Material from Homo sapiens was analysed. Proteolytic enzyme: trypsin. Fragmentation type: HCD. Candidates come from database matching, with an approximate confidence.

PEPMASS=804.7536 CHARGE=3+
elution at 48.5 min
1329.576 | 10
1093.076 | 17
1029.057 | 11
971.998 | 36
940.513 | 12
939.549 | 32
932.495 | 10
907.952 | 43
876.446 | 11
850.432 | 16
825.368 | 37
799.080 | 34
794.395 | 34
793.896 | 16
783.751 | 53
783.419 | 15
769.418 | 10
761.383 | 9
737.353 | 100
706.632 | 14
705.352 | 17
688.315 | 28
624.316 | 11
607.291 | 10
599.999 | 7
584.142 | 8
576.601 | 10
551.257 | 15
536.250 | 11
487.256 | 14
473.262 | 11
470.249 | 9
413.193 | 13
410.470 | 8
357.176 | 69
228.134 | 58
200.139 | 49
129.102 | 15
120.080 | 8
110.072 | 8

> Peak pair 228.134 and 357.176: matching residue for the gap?
The gap equals 129.042 and corresponds to glutamate (E), which has a residue mass of 129.043.

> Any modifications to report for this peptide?
Yes, this peptide carries oxidation on M19.

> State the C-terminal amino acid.
Arginine, written R.

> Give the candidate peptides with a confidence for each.
1. NLELKDLLPYGFAIHHAGM[Oxidation]TR	almost certain

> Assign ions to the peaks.
110.072 (imm H) | 120.080 (imm F) | 200.139 (a2) | 228.134 (b2) | 357.176 (b3) | 413.193 (y7++) | 536.250 (internal PYGFA) | 551.257 (y5) | 607.291 (y11++) | 624.316 (y6-CH4SO) | 688.315 (y6) | 705.352 (y13-CH4SO++) | 737.353 (y13++) | 761.383 (y7-CH4SO) | 783.419 (parent-CH4SO+++) | 793.896 (y14++) | 799.080 (parent-NH3+++) | 825.368 (y7) | 850.432 (y15++) | 907.952 (y16++) | 939.549 (b8) | 971.998 (y17++) | 1093.076 (y19++)